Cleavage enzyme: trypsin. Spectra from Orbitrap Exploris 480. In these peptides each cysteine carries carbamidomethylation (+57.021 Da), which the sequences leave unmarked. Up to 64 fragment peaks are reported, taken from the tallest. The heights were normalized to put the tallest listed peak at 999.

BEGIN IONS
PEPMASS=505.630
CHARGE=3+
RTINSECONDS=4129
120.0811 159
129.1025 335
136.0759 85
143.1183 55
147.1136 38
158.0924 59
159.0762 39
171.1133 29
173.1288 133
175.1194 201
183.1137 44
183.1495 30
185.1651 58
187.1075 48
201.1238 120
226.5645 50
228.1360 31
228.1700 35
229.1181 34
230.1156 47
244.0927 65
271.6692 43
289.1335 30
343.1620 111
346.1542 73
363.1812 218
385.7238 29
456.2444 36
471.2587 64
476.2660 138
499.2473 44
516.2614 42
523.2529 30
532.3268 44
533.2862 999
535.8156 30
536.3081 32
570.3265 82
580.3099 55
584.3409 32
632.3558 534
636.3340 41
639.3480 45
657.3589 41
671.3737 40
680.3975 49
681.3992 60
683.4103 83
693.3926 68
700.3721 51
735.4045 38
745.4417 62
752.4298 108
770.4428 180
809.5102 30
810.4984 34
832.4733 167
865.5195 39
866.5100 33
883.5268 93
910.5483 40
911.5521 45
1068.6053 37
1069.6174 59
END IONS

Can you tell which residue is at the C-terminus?
Arginine (R)

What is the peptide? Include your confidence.
VKNEVISIVGLGMR (98%)

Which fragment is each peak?
internal GL-CO at 143.1183; y1-NH3 at 158.0924; internal GL at 171.1133; internal IS-CO at 173.1288; y1 at 175.1194; internal IS-H2O at 183.1137; internal IS at 201.1238; internal GLG at 228.1360; b2 at 228.1700; internal EV at 229.1181; internal NE at 244.0927; y2-NH3 at 289.1335; internal NEV at 343.1620; y3-NH3 at 346.1542; y3 at 363.1812; b7 2+ at 385.7238; internal NEVI at 456.2444; b4 at 471.2587; y4 at 476.2660; y5-NH3 at 516.2614; y5 at 533.2862; b5 at 570.3265; y6 at 632.3558; b6 at 683.4103; y7 at 745.4417; b7-H2O at 752.4298; b7 at 770.4428; y8 at 832.4733; b8-H2O at 865.5195; b8 at 883.5268

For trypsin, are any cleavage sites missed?
Yes; the enzyme missed 1, after K2.